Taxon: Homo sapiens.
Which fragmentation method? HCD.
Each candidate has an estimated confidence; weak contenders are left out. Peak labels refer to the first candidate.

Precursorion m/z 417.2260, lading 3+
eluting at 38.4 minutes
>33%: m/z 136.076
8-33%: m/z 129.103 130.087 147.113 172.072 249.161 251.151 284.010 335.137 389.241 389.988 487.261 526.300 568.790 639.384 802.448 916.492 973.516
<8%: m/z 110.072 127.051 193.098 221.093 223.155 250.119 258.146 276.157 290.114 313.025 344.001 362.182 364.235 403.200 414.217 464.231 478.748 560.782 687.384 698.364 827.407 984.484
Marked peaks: immonium H 110.072; y(1)-H2O 129.103; y(1)-NH3 130.087; immonium Y 136.076; y(1) 147.113; internal GN 172.072; internal YG-CO 193.098; internal YG 221.093; internal LH-CO 223.155; a(2) 249.161; internal LH 251.151; y(2)-H2O 258.146; y(2) 276.157; internal YGN 335.137; internal LHL 364.235; y(3) 389.241; internal YLH 414.217; y(8)²⁺ 487.261; y(4) 526.300; y(9)²⁺ 568.790; y(5) 639.384; y(6) 802.448; y(7) 916.492; y(8) 973.516
Suggested sequence: IYGNYLHLEK
Chance of being right: 99%
Close rivals: none found
Mods: none; Calculated mass: 1248.6503 Da; Mass error: +4.7 ppm; Intensity explained: 83%; Bond coverage: 9 of 9; From protein: Tryptophan 2,3-dioxygenase (TDO2, P48775); Taxon: Homo sapiens; Precursor neutral mass: 1248.656 Da; Residues whose order the peaks leave open: none